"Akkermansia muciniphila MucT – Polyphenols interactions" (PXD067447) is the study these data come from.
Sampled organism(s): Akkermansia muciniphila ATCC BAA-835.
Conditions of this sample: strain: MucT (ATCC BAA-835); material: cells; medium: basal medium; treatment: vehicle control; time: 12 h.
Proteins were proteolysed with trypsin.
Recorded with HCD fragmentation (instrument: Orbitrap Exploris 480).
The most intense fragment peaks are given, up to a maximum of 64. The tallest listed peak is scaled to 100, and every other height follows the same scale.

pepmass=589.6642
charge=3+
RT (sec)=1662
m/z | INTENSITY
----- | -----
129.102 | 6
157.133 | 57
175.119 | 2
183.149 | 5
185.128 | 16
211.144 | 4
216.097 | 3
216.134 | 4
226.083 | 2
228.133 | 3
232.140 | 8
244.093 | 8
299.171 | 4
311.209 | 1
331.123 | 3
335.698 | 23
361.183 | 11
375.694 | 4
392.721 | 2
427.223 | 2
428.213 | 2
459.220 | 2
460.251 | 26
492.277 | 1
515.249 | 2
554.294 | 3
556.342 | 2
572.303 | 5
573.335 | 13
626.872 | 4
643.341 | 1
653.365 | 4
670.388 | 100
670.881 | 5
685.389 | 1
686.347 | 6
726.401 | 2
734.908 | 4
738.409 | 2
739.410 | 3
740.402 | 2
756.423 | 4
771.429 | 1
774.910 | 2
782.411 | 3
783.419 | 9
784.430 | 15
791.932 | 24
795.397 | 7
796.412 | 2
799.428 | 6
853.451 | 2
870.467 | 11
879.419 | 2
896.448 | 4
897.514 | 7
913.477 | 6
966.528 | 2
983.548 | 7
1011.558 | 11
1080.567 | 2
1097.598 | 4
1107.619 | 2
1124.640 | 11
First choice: AINESKLNLNPLVEGR - almost certain
Chemical formula: C76H131N23O25
Calculated mass: 1765.9686 Da
Mass error: +1.2 ppm
Backbone bonds with an ion: 14 of 15
Protein's organism: Akkermansia muciniphila
Measured neutral mass: 1765.971 Da
Ions assigned: 175.12 is y1, 232.14 is y2, 361.18 is y3, 460.25 is y4, 573.34 is y5, 670.39 is y6, 335.70 is y6^2+, 784.43 is y7, 392.72 is y7^2+, 897.51 is y8, 1011.56 is y9, 1124.64 is y10, 626.87 is y11^2+, 734.91 is y13^2+, 791.93 is y14^2+, 185.13 is b2, 299.17 is b3, 428.21 is b4, 515.25 is b5, 643.34 is b6, 756.42 is b7, 870.47 is b8, 983.55 is b9, 492.28 is b9^2+, 1097.60 is b10, 653.37 is y6-NH3, 1107.62 is y10-NH3, 726.40 is y13-NH3^2+, 783.42 is y14-NH3^2+, 738.41 is b7-H2O, 427.22 is b8-NH3^2+, 966.53 is b9-NH3, 1080.57 is b10-NH3, 157.13 is a2, 183.15 is int(PL-CO), 211.14 is int(PL), 216.10 is int(NE-CO), 216.13 is int(SK), 226.08 is int(NE-H2O), 228.13 is int(IN), 244.09 is int(NE), 331.12 is int(NES), 459.22 is int(NESK)